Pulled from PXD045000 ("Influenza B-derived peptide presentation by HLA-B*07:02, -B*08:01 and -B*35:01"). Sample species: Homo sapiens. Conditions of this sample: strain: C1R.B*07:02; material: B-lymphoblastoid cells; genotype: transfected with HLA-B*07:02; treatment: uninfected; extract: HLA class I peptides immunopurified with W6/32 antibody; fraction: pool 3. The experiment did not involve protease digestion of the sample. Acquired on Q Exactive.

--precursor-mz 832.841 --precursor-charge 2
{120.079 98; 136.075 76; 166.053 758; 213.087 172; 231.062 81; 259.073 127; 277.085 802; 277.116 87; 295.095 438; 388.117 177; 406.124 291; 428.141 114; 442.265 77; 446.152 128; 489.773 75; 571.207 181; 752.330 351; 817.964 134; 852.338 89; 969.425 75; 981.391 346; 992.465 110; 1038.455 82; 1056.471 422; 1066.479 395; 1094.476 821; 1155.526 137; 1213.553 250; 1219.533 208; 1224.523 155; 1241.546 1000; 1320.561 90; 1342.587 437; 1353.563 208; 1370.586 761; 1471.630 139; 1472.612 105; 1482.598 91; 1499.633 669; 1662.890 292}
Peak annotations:
  166.05 y1 +M(ox)
  295.10 y2 +E
  571.21 y4 +FE
  969.43 y7 +REL
  1056.47 y8 +S
  1219.53 y9 +Y
  1320.56 y10 +T
  231.06 b2 +DD
  446.15 b4 +NT
  852.34 b7 +YSR
  981.39 b8 +E
  1094.48 b9 +L
  1241.55 b10 +F
  1370.59 b11 +E
  1499.63 b12 +E
  277.09 y2-H2O
  406.12 y3-H2O
  992.47 y8-CH4SO
  1038.46 y8-H2O
  1155.53 y9-CH4SO
  428.14 b4-H2O
  1224.52 b10-NH3
  1353.56 b11-NH3
  1482.60 b12-NH3
  1066.48 a9
  1213.55 a10
  1342.59 a11
  1471.63 a12
  277.12 int FE
  120.08 Imm-F
  136.08 Imm-Y
Best match: DDNTYSRELFEEM(ox) (99%)
Formula: C69H101N17O29S; Calculated monoisotopic mass: 1663.6672 Da; Explained intensity: 86%; Bonds covered: 11 of 12; Protein's organism: Homo sapiens; Order not shown by the fragments: none